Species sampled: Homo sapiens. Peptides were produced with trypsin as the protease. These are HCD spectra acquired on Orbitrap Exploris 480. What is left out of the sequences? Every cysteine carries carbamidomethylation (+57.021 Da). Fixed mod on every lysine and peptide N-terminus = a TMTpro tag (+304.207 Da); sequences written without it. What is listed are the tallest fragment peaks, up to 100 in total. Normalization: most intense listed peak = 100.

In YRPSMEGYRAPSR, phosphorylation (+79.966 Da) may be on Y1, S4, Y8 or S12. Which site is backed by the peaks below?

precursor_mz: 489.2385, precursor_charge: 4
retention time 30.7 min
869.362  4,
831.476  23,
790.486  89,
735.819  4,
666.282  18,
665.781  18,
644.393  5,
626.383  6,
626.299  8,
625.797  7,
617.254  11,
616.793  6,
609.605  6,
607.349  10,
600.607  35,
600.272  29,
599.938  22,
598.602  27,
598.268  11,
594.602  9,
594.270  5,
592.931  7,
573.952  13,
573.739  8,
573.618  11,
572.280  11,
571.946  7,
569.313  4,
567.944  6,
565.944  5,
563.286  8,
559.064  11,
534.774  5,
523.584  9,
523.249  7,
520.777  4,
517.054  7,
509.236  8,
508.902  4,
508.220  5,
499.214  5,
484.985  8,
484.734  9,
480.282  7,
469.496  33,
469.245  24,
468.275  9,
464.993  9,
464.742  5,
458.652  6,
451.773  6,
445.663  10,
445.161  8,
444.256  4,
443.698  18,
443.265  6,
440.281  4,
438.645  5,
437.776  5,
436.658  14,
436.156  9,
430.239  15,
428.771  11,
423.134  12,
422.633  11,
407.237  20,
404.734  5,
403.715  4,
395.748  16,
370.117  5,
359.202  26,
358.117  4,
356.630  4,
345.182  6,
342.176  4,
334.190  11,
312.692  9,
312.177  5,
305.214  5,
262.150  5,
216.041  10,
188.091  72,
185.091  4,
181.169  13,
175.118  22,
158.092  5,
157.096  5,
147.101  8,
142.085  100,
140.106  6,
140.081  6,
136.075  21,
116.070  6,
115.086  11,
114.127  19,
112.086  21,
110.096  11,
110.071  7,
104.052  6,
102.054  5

The assignment to Y8 agrees with y_7 2+ at 443.698, b_7 2+ at 563.286 and y_9 2+ at 573.739, while the assignment to S4 does not. y_2 at 262.150, y_3 at 359.202 and y_4 at 430.239: consistent with Y8, not with S12. Y8, not Y1, is consistent with y_7 2+ at 443.698, y_10 2+ at 617.254 and y_11 2+ at 665.781. Assigned site Y8: YRPSMEGY(+79.97)RAPSR.

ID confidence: very high
Interpreted peaks: 359.202 [y_3]; 175.118 [y_1]; 112.086 [R-NH3 immonium]; 136.075 [Y immonium]; 666.282 [y_11 2+ M+1]; 665.781 [y_11 2+]; 443.698 [y_7 2+]; 430.239 [y_4]; 617.254 [y_10 2+]; 216.041 [Y(ph) immonium]; 607.349 [b_2-NH3]; 484.734 [prec-H2O 4+]; 464.993 [prec-H3PO4 4+ M+1]; 468.275 [b_1]; 312.692 [b_2 2+]; 563.286 [b_7 2+]; 573.739 [y_9 2+]; 484.985 [prec-NH3 4+]; 104.052 [M immonium]; 508.220 [y_8 2+]; 404.734 [b_4 2+]; 499.214 [y_8-H2O 2+]; 262.150 [y_2]; 158.092 [y_1-NH3]; 534.774 [b_6 2+]; 305.214 [cleaved tag]; 102.054 [E immonium]; 464.742 [prec-H3PO4 4+]; 440.281 [a_1]; 869.362 [y_7-NH3]; 508.902 [b_9 3+]; 342.176 [y_3-NH3]; 569.313 [y_5-NH3]